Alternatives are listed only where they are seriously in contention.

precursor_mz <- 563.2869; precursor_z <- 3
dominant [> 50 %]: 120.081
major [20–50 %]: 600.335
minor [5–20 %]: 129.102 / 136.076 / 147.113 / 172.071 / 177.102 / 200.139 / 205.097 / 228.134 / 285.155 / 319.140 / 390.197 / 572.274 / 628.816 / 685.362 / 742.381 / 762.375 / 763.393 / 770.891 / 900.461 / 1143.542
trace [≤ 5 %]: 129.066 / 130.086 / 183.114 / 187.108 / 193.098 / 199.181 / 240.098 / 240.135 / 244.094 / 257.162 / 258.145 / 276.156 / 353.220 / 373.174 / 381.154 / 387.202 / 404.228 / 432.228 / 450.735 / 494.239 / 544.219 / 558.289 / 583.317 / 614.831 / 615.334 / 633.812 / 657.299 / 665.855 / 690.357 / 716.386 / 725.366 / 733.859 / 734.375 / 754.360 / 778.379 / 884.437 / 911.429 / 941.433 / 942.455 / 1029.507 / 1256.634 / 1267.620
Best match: FGNIINEHYPLNEK
Confidence: 99%
Mods: none; Calculated mass: 1686.8366 Da; Mass error: +1.4 ppm; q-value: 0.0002
Peak identities: y1 = 147.113; y2 = 276.156; y3 = 390.197; y5 = 600.335; y6 = 763.393; y7 = 900.461; y7²⁺ = 450.735; y8 = 1029.507; y9 = 1143.542; y9²⁺ = 572.274; y10 = 1256.634; y10²⁺ = 628.816; y11²⁺ = 685.362; y12²⁺ = 742.381; y13²⁺ = 770.891; b2 = 205.097; b3 = 319.140; b4 = 432.228; y1-H2O = 129.102; y1-NH3 = 130.086; y2-H2O = 258.145; y3-NH3 = 373.174; y12-NH3²⁺ = 733.859; b13-H2O²⁺ = 762.375; a2 = 177.102; a4 = 404.228; GN internal = 172.071; NI-CO internal = 200.139; NI internal = 228.134; NE internal = 244.094; GNI internal = 285.155; NEH internal = 381.154; INEH internal = 494.239; NEHY internal = 544.219; Imm-F = 120.081; Imm-Y = 136.076

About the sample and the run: Sample details: material: salivary glands (mature females); extract: soluble protein, trypsin digest. Protease used: trypsin. Recorded on Q Exactive Plus.